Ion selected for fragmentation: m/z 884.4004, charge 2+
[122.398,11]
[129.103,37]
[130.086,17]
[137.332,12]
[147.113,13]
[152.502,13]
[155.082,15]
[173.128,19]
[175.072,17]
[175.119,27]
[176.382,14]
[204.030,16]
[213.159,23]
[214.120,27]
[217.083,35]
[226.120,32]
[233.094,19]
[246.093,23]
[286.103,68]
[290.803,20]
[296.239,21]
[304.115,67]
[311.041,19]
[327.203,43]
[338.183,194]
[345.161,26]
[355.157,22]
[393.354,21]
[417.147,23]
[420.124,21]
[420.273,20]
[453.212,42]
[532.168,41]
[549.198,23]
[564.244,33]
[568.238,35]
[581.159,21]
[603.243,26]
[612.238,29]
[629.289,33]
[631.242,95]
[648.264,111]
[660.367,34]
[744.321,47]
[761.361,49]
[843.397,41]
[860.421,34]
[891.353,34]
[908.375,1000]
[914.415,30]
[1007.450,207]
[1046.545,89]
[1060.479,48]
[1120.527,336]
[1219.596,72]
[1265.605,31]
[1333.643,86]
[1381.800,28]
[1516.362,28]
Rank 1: SSEMNVLVPQDDDYR (very high, 99%)
Chemical formula: C73H114N20O29S
Monoisotopic mass: 1766.7781 Da
Share of listed intensity explained: 79%
Bonds covered: 11 of 14
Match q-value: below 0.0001
Order not shown by the fragments: P9-D11
Ions assigned: 175.119 = y1, 338.183 = y2, 453.212 = y3, 568.238 = y4, 908.375 = y7, 1007.450 = y8, 1120.527 = y9, 1219.596 = y10, 1333.643 = y11, 175.072 = b2, 304.115 = b3, 549.198 = b5, 648.264 = b6, 761.361 = b7, 860.421 = b8, 891.353 = y7-17, 286.103 = b3-18, 417.147 = b4-18, 532.168 = b5-17, 631.242 = b6-17, 744.321 = b7-17, 843.397 = b8-17, 213.159 = int. VL, 214.120 = int. NV, 217.083 = int. SE, 226.120 = int. PQ, 246.093 = int. MN, 327.203 = int. NVL, 345.161 = int. MNV

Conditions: Species of origin: Mus musculus. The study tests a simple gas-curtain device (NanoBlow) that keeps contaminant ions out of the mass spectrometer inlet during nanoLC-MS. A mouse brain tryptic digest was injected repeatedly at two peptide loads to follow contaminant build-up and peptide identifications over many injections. Whole mouse brain lysed in SDC, reduced/alkylated, trypsin digested, HLB-SPE cleanup; Easy-nLC 1000 with 7 cm C18-AQ column, 12 or 120 min gradients, Q Exactive positive mode, top-15 DDA HCD. Conditions of this sample: material: brain tryptic digest; dose: 100 ng peptide injected. The sample was digested using trypsin. MS/MS on Q Exactive, fragmentation by HCD.